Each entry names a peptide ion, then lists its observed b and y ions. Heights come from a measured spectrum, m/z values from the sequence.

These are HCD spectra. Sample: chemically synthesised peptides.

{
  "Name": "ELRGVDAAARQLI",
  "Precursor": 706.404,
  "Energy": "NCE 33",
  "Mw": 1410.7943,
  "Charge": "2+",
  "mz": [132.102, 243.134, 245.186, 399.235, 406.717, 456.257, 520.286, 529.346, 555.325, 584.315, 585.341, 600.383, 640.857, 641.883, 670.352, 741.389, 742.457, 812.426, 857.484, 883.463, 956.552, 1013.574, 1039.564],
  "h": [30, 30, 40, 120, 20, 20, 280, 20, 30, 100, 110, 40, 190, 1000, 620, 40, 660, 80, 130, 70, 30, 220, 10],
  "annotation": ["y_1", "b_2", "y_2", "b_3", "b_8^2+", "b_4", "b_10^2+", "y_4", "b_5", "b_11^2+", "y_11^2+", "y_5", "b_12^2+", "y_12^2+", "b_6", "b_7", "y_7", "b_8", "y_8", "b_9", "y_9", "y_10", "b_10"]
}

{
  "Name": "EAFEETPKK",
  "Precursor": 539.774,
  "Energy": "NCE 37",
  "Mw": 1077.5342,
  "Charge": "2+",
  "mz": [147.113, 201.087, 275.208, 348.155, 372.261, 439.735, 473.308, 475.253, 477.198, 602.351, 731.393, 878.462, 932.436, 949.499],
  "h": [230, 350, 180, 30, 1000, 110, 350, 40, 10, 420, 630, 460, 20, 80],
  "annotation": ["y_1", "b_2", "y_2", "b_3", "y_3", "y_7^2+", "y_4", "y_8^2+", "b_4", "y_5", "y_6", "y_7", "b_8", "y_8"]
}

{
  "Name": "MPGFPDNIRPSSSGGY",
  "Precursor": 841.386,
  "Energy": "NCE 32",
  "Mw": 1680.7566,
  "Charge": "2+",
  "mz": [182.081, 229.101, 239.103, 286.122, 296.124, 433.190, 625.294, 654.273, 698.828, 775.865, 810.374, 923.458, 1028.498, 1037.501, 1152.528, 1249.581, 1396.649, 1453.671, 1550.723],
  "h": [60, 160, 40, 340, 10, 140, 140, 100, 50, 220, 90, 40, 20, 140, 70, 1000, 40, 130, 40],
  "annotation": ["y_1", "b_2", "y_2", "b_3", "y_3", "b_4", "y_12^2+", "y_7", "y_13^2+", "y_15^2+", "y_8", "y_9", "b_9", "y_10", "y_11", "y_12", "y_13", "y_14", "y_15"]
}

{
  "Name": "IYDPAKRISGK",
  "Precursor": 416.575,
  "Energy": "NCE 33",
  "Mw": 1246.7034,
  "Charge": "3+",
  "mz": [147.113, 204.134, 277.155, 291.166, 380.245, 404.250, 422.737, 428.772, 486.285, 551.306, 560.352, 567.817, 688.446, 759.484, 856.536],
  "h": [270, 60, 20, 50, 30, 30, 20, 1000, 100, 20, 100, 60, 170, 240, 210],
  "annotation": ["y_1", "y_2", "b_2", "y_3", "y_7^2+", "y_4", "b_7^2+", "y_8^2+", "y_9^2+", "b_10^2+", "y_5", "y_10^2+", "y_6", "y_7", "y_8"]
}

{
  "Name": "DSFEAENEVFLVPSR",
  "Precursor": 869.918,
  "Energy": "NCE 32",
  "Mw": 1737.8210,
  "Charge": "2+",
  "mz": [175.119, 203.066, 262.151, 350.135, 359.204, 458.272, 479.177, 550.214, 571.356, 679.257, 718.425, 793.300, 817.493, 922.342, 946.536, 1021.411, 1060.579, 1168.479, 1189.621, 1260.658, 1389.701],
  "h": [80, 20, 20, 30, 1000, 240, 60, 40, 110, 30, 260, 20, 180, 70, 90, 30, 190, 10, 170, 200, 80],
  "annotation": ["y_1", "b_2", "y_2", "b_3", "y_3", "y_4", "b_4", "b_5", "y_5", "b_6", "y_6", "b_7", "y_7", "b_8", "y_8", "b_9", "y_9", "b_10", "y_10", "y_11", "y_12"]
}

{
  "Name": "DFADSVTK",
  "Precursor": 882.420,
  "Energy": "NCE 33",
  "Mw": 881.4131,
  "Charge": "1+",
  "mz": [147.113, 248.160, 263.103, 334.140, 347.229, 434.261, 449.167, 536.199, 549.288, 620.325, 635.267, 736.315, 767.393],
  "h": [190, 980, 1000, 780, 380, 770, 570, 790, 370, 250, 110, 100, 210],
  "annotation": ["y_1", "y_2", "b_2", "b_3", "y_3", "y_4", "b_4", "b_5", "y_5", "y_6", "b_6", "b_7", "y_7"]
}

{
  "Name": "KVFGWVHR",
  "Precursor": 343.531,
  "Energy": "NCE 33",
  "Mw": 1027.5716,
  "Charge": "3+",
  "mz": [156.593, 175.119, 206.127, 228.171, 299.166, 312.178, 327.677, 401.211, 411.246, 432.261, 597.326, 618.340, 654.347, 801.415],
  "h": [170, 780, 40, 20, 40, 1000, 70, 60, 750, 40, 230, 40, 910, 290],
  "annotation": ["y_2^2+", "y_1", "y_3^2+", "b_2", "y_4^2+", "y_2", "y_5^2+", "y_6^2+", "y_3", "b_4", "y_4", "b_5", "y_5", "y_6"]
}

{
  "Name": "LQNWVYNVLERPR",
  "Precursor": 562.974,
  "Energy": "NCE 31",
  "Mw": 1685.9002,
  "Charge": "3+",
  "mz": [175.119, 242.150, 272.172, 356.193, 428.273, 442.259, 523.791, 573.325, 666.365, 670.399, 723.386, 787.415, 1046.574],
  "h": [20, 160, 20, 40, 30, 20, 170, 230, 240, 10, 1000, 130, 10],
  "annotation": ["y_1", "b_2", "y_2", "b_3", "y_3", "y_7^2+", "y_8^2+", "y_9^2+", "y_10^2+", "y_5", "y_11^2+", "y_12^2+", "y_8"]
}

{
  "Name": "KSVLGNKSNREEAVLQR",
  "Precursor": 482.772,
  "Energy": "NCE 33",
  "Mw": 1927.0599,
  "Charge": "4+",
  "mz": [175.119, 208.634, 216.134, 258.169, 303.178, 315.203, 416.262, 428.287, 443.913, 448.241, 471.920, 481.927, 485.308, 500.780, 500.934, 515.330, 538.629, 557.802, 571.652, 586.367, 599.351, 600.662, 601.318, 665.365, 671.857, 707.376, 715.410, 722.387, 750.898, 756.910, 807.440, 844.452],
  "h": [180, 30, 30, 20, 140, 40, 320, 30, 70, 20, 20, 50, 30, 30, 140, 90, 360, 180, 140, 70, 20, 550, 1000, 120, 10, 50, 20, 60, 300, 20, 260, 20],
  "annotation": ["y_1", "y_3^2+", "b_2", "y_4^2+", "y_2", "b_3", "y_3", "b_4", "y_11^3+", "b_12^3+", "b_13^3+", "y_12^3+", "b_5", "y_8^2+", "y_13^3+", "y_4", "y_14^3+", "y_9^2+", "y_15^3+", "y_5", "b_6", "y_16^3+", "y_10^2+", "y_11^2+", "b_12^2+", "b_13^2+", "y_6", "y_12^2+", "y_13^2+", "b_14^2+", "y_14^2+", "y_7"]
}

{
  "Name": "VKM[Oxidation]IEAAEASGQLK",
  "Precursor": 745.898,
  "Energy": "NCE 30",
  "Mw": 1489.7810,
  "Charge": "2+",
  "mz": [147.113, 228.171, 260.197, 375.206, 445.277, 488.290, 532.309, 603.346, 617.333, 688.370, 696.364, 732.389, 759.407, 803.426, 874.463, 1003.505, 1116.589, 1231.599, 1263.625],
  "h": [400, 926, 421, 505, 232, 147, 442, 421, 168, 368, 926, 537, 137, 958, 1000, 1000, 884, 126, 821],
  "annotation": ["y_1", "b_2", "y_2", "b_3", "y_4", "b_4", "y_5", "y_6", "b_5", "b_6", "y_13^2+", "y_7", "b_7", "y_8", "y_9", "y_10", "y_11", "b_12", "y_12"]
}

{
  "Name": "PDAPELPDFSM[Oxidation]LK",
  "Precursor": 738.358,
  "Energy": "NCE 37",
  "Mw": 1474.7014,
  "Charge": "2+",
  "mz": [147.113, 213.087, 260.197, 284.124, 381.177, 407.232, 427.210, 494.264, 510.219, 596.800, 623.304, 641.333, 756.360, 853.412, 966.496, 1095.539, 1192.592, 1263.629],
  "h": [50, 1000, 70, 460, 20, 60, 40, 90, 110, 30, 50, 140, 40, 500, 100, 40, 100, 10],
  "annotation": ["y_1", "b_2", "y_2", "b_3", "b_4", "y_3", "y_7^2+", "y_4", "b_5", "y_10^2+", "b_6", "y_5", "y_6", "y_7", "y_8", "y_9", "y_10", "y_11"]
}

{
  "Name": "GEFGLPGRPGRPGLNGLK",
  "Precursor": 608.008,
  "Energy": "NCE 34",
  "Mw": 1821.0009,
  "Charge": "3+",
  "mz": [147.113, 187.071, 260.197, 317.218, 334.140, 391.161, 431.261, 504.245, 504.801, 562.802, 611.362, 659.889, 698.420, 716.431, 744.942, 753.402, 781.913, 814.421, 818.476, 838.455, 1008.595],
  "h": [260, 310, 40, 30, 60, 140, 10, 30, 30, 30, 40, 970, 110, 140, 1000, 60, 330, 20, 930, 140, 80],
  "annotation": ["y_1", "b_2", "y_2", "y_3", "b_3", "b_4", "y_4", "b_5", "y_10^2+", "b_11^2+", "y_12^2+", "y_13^2+", "y_7", "y_14^2+", "y_15^2+", "b_15^2+", "b_16^2+", "b_8", "y_16^2+", "b_17^2+", "y_10"]
}

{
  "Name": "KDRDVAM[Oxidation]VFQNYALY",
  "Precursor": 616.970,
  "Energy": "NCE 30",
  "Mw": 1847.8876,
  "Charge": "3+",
  "mz": [182.081, 244.129, 295.165, 366.202, 416.703, 466.237, 515.257, 539.771, 603.800, 614.326, 660.822, 685.363, 742.354, 777.872, 832.398, 834.414, 931.467, 1078.535, 1206.594],
  "h": [830, 10, 500, 20, 10, 60, 10, 80, 220, 20, 1000, 30, 390, 590, 30, 140, 30, 20, 10],
  "annotation": ["y_1", "b_2", "y_2", "y_3", "b_7^2+", "b_8^2+", "b_4", "b_9^2+", "b_10^2+", "b_5", "b_11^2+", "b_6", "b_12^2+", "b_13^2+", "b_7", "b_14^2+", "b_8", "b_9", "b_10"]
}